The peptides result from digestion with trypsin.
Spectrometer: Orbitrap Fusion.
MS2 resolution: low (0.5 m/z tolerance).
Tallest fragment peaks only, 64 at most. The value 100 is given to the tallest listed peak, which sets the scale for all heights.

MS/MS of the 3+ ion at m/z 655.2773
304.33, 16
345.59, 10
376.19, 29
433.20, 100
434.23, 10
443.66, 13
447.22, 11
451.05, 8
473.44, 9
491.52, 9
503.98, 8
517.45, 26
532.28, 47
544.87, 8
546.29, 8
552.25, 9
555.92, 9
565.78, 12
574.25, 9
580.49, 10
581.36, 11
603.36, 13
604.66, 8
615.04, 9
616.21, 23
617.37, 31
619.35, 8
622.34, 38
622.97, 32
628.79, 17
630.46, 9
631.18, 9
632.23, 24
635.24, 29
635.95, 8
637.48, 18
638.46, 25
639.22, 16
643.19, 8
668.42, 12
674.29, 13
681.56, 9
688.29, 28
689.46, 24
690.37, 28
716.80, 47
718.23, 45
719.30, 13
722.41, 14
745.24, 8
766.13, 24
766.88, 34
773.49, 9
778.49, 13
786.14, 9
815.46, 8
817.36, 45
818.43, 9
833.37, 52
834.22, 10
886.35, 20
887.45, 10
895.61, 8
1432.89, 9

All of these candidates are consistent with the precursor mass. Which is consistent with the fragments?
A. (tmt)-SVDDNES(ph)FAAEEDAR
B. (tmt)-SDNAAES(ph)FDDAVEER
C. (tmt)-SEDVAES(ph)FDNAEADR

Selected: B, (tmt)-SDNAAES(ph)FDDAVEER. Matched b and y ions stand at 4 for A, 15 for B and 2 for C.

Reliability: secure
Peak labels:
433.20 y3
532.28 y4
603.36 y5
718.23 y6
833.37 y7
574.25 y9++
674.29 y11++
766.88 y13++
546.29 b3
617.37 b4
688.29 b5
817.36 b6
681.56 b10++
716.80 b11++
895.61 b14++
443.66 b7-H3PO4++
517.45 b8-H3PO4++
632.23 b10-H3PO4++
886.35 b14-H2O++ or b7-H3PO4
622.34 precursor-H3PO4+++
434.23 y3 iso1
719.30 y6 iso1
818.43 b6 iso1
834.22 y7 iso1